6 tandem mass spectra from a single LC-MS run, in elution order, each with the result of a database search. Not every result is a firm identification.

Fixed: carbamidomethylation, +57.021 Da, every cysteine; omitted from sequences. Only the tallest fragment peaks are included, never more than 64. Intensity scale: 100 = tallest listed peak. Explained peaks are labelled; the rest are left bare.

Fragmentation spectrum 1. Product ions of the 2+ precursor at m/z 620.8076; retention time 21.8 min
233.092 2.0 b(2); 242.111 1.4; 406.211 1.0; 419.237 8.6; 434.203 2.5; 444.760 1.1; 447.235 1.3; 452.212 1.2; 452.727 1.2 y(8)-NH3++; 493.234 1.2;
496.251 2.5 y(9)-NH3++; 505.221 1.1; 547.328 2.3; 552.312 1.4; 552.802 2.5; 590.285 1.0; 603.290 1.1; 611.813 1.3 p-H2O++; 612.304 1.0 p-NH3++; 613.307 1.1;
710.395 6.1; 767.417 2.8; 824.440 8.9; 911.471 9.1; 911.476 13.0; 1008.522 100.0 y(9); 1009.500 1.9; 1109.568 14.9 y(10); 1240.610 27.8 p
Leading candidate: MTSSHPPLTNR (45%)

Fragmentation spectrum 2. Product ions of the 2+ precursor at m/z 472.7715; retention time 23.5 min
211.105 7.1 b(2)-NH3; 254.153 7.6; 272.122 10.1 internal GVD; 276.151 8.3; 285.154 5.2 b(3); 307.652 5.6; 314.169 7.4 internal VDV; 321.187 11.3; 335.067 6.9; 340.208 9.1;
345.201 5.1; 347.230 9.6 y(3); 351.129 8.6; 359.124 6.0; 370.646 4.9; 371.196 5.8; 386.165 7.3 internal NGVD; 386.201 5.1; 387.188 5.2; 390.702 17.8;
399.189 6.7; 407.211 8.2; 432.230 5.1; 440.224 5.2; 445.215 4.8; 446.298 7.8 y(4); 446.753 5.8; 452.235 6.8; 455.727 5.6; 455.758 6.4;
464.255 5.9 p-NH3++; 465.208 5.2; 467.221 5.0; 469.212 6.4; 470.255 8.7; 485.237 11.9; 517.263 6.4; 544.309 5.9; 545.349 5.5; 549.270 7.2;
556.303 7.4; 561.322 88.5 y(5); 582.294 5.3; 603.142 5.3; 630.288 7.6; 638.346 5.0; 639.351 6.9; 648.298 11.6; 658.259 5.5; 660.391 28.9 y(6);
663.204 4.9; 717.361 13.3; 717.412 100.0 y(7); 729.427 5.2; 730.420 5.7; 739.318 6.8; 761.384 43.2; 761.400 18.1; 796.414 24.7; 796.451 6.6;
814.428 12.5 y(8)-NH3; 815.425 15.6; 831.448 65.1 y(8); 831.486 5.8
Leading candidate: LNGVDVVTK (99%)
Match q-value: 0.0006
Order taken from the database: V7-K9

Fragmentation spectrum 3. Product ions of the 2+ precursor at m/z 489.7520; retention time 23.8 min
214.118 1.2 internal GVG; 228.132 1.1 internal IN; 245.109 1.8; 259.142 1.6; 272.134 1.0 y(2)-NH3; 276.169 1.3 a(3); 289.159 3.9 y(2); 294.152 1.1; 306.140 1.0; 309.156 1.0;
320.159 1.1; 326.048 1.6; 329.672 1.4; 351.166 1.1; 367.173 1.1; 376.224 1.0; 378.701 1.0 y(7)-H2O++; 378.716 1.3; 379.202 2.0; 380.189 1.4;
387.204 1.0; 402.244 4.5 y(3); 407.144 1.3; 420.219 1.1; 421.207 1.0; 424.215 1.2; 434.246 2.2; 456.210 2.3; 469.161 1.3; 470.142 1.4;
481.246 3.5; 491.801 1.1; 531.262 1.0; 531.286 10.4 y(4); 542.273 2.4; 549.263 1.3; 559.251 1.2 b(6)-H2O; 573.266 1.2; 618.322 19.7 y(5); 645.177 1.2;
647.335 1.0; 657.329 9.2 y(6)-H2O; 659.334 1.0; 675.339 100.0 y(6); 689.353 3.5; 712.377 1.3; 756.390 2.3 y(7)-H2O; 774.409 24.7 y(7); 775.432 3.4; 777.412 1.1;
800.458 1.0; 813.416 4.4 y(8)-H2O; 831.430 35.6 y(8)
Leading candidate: FGVGSEINR (99%)
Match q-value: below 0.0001
Order taken from the database: N8-R9

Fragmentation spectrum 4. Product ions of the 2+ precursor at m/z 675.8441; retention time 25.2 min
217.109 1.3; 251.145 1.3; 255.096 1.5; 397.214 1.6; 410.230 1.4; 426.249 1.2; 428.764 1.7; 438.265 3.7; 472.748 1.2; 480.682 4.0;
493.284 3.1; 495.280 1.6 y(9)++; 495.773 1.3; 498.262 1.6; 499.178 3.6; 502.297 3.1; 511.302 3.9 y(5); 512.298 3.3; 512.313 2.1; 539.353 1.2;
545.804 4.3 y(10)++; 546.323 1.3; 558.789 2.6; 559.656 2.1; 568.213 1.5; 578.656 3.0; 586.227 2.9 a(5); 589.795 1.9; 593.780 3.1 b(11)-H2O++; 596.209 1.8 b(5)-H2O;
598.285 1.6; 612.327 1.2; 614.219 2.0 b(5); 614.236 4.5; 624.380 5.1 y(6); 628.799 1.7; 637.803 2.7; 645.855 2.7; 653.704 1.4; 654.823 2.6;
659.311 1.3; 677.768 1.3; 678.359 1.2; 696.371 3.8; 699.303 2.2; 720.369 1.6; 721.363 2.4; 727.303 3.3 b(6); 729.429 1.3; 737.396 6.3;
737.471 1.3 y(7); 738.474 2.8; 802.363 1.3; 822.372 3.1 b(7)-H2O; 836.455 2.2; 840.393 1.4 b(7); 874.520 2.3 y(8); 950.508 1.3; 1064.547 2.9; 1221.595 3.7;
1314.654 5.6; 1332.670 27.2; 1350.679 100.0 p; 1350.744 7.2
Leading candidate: EMTDHLIGLGHK (90%)
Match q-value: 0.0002
Order taken from the database: E1-M2, G8-K12

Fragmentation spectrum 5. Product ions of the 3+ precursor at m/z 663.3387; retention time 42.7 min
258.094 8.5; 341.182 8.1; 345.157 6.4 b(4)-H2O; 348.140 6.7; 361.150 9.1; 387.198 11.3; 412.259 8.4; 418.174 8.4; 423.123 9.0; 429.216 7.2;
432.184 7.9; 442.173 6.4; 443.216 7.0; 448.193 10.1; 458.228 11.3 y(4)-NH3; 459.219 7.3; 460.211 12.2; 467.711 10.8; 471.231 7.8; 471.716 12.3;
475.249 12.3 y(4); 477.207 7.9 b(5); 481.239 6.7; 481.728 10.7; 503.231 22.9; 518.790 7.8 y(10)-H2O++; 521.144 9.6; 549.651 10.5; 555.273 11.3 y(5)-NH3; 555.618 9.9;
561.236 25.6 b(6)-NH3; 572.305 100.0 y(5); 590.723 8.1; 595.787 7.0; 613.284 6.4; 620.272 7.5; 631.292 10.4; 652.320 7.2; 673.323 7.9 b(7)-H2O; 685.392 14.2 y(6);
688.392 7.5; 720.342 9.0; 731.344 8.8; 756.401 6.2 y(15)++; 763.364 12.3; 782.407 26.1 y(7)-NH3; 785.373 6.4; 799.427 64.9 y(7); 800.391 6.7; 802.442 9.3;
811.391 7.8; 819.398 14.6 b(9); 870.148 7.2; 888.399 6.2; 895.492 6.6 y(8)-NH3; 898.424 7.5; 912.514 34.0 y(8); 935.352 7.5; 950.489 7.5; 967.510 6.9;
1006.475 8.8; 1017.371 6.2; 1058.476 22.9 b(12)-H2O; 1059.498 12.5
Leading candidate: AGSFNTLGADAAINLPVNDK (90%)
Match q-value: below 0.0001
Order taken from the database: A1-N5, T6-A9, D10-A12, V17-K20

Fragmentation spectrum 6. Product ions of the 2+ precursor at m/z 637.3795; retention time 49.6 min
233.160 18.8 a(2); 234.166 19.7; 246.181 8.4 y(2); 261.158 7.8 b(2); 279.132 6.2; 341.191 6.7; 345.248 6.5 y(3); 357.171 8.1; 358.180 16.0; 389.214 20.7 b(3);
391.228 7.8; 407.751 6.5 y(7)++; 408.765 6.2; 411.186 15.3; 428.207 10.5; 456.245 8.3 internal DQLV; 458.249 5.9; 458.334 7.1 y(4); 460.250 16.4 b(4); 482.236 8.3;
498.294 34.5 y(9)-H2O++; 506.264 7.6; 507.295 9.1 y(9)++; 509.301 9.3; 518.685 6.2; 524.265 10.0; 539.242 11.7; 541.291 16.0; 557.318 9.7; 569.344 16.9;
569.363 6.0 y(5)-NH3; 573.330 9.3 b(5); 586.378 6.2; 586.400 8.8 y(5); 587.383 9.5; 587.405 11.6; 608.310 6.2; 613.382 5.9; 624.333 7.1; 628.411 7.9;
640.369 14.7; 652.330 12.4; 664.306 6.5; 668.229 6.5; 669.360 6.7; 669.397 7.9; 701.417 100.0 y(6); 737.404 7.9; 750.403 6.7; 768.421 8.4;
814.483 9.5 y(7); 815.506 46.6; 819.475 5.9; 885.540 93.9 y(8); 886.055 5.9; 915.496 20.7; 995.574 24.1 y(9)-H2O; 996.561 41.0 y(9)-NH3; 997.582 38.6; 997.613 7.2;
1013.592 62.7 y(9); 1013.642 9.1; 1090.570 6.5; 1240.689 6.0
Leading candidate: FLQALDQLVVK (99%)
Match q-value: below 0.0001
Order taken from the database: F1-L2, V10-K11

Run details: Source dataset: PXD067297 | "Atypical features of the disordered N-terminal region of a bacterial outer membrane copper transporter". The sample was taken from Caulobacter vibrioides NA1000. Proteins were proteolysed with trypsin. The instrument was timsTOF Pro.